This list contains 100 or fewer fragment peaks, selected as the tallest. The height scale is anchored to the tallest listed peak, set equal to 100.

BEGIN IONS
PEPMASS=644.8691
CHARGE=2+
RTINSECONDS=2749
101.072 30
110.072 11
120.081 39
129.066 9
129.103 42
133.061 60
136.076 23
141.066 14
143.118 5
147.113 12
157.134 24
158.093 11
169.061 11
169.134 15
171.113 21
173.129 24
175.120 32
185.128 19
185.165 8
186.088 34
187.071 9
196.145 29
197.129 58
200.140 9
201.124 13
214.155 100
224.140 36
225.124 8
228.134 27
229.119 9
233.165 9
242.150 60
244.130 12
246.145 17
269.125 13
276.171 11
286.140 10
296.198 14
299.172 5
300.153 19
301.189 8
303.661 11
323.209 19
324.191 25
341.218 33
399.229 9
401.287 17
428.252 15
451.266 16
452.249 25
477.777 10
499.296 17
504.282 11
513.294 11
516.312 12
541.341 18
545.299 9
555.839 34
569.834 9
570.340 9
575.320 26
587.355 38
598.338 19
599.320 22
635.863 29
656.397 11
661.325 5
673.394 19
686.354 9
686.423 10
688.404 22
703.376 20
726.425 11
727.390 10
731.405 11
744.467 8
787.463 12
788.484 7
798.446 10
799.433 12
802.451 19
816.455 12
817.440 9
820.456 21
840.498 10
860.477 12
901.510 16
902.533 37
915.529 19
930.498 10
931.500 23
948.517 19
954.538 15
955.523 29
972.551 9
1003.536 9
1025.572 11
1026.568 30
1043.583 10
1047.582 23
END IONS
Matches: {"QLVQFKLDALGG": "99%"}
PTMs: none
Calculated mass: 1287.7187 Da
Precursor mass error: +3.8 ppm
Cleavages seen: 8 of 11
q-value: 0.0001
Observed mass: 1287.724 Da
Residues the ladder does not order: Q1-L2, L7-D8
Peak assignments:
- y2, 133.061
- y3, 246.145
- y6, 545.299
- y7, 673.394
- y8, 820.456
- y9, 948.517
- y10, 1047.582
- b2, 242.150
- b3, 341.218
- b8, 972.551
- b9, 1043.583
- y3-H2O, 228.134
- y4-H2O, 299.172
- y8-H2O, 802.451
- y9-H2O, 930.498
- b2-H2O, 224.140
- b2-NH3, 225.124
- b3-H2O, 323.209
- b3-NH3, 324.191
- b4-H2O, 451.266
- b4-NH3, 452.249
- b5-H2O, 598.338
- b5-NH3, 599.320
- b6-H2O, 726.425
- b7-NH3, 840.498
- b8-H2O, 954.538
- b8-NH3, 955.523
- b8-H2O^2, 477.777
- b9-H2O, 1025.572
- b9-NH3, 1026.568
- b9-H2O^2, 513.294
- b10-H2O^2, 569.834
- a1, 101.072
- a2, 214.155
- precursor-H2O^2, 635.863
- int(LG-CO), 143.118
- int(AL-CO), 157.134
- int(LG), 171.113
- int(AL), 185.128
- int(DA), 187.071
- int(LD-CO), 201.124
- int(LD), 229.119
- int(FK), 276.171
- int(LDA), 300.153
- int(KLDA), 428.252
- int(FKLD), 504.282
- F immonium, 120.081
- b10-H2O^2+i, 570.340

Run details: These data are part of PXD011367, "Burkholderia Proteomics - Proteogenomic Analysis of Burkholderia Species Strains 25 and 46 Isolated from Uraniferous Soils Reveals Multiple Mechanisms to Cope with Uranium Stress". Taxonomy: Burkholderia sp. H5.7(2011). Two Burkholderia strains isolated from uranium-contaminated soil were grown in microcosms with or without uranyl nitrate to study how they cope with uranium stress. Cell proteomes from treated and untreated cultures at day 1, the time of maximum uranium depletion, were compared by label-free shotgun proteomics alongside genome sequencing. Protein cleavage by trypsin. Measurements were performed with Q Exactive as the instrument.